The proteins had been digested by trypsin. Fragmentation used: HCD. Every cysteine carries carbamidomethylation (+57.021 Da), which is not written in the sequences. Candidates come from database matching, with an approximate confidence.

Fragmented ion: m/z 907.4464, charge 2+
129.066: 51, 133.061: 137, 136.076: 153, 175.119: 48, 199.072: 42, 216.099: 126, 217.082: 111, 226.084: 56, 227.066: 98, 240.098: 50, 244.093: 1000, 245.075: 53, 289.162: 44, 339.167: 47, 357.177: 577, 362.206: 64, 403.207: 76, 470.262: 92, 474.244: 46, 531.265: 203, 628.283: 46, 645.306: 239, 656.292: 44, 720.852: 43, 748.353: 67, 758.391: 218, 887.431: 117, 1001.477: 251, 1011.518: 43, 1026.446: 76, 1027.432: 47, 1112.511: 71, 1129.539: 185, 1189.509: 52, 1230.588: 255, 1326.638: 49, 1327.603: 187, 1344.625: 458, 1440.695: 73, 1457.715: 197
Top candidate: DQLLNTQNELNGANNR
P(correct): 99%
Mass error: +3.7 ppm | Neutral mass: 1812.878 Da | Order taken from the database: D1-Q2
Ions assigned: y1 175.12, y2 289.16, y3 403.21, y4 474.24, y5 531.27, y6 645.31, y7 758.39, y8 887.43, y9 1001.48, y10 1129.54, y11 1230.59, y12 1344.63, y13 1457.72, b2 244.09, b3 357.18, b4 470.26, y6-NH3 628.28, y10-NH3 1112.51, y12-NH3 1327.60, y13-NH3 1440.70, y13-NH3 2+ 720.85, b2-H2O 226.08, b2-NH3 227.07, b3-H2O 339.17, a2 216.10, internal GA 129.07